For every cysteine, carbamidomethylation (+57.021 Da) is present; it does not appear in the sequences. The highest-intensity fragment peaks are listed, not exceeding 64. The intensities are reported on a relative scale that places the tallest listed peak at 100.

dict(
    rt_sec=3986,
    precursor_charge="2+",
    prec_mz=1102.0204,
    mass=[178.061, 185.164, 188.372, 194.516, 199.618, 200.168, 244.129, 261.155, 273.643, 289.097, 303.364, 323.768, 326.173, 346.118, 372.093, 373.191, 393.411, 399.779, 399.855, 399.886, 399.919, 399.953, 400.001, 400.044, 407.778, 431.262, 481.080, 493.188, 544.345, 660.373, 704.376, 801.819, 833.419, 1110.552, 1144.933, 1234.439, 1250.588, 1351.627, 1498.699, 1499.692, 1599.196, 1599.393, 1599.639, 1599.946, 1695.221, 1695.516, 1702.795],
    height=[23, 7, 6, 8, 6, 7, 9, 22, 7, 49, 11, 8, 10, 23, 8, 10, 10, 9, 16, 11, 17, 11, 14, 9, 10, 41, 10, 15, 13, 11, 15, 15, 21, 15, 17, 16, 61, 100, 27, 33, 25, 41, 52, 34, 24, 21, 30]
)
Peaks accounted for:
m/z 185.164: a2+
m/z 244.129: y2-NH3+
m/z 261.155: y2+
m/z 289.097: internal-CQ
m/z 346.118: internal-CQG
m/z 373.191: b3+
m/z 431.262: y4+
m/z 493.188: internal-CQGF
m/z 544.345: y5+
m/z 704.376: y6+
m/z 833.419: y7+
m/z 1250.588: y11+
m/z 1351.627: y12+
m/z 1498.699: y13+
m/z 1499.692: y13+ isotope
m/z 1702.795: y15+
Ranking: {"LVCQGFFTGTCVECLGINK": "99%"}
PTMs: only the fixed ones; Theoretical neutral mass: 2202.0272 Da; Precursor error: -0.4 ppm; Explained intensity: 50%; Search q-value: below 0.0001; Source protein: Hypothetical Schistosoma spp. protein UPF0506 (A0A3Q0KNE4); Location: 51-69; Order not fixed by the main ion series: L1-C3, G5-F6, G9-V12, G16-I17, N18-K19

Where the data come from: The sample was taken from Schistosoma mansoni. Sample conditions: material: esophageal fragment of adult worm; time: adult, 45 days after mouse infection. The digest was prepared with trypsin. Mass spectrometer used: Q Exactive HF.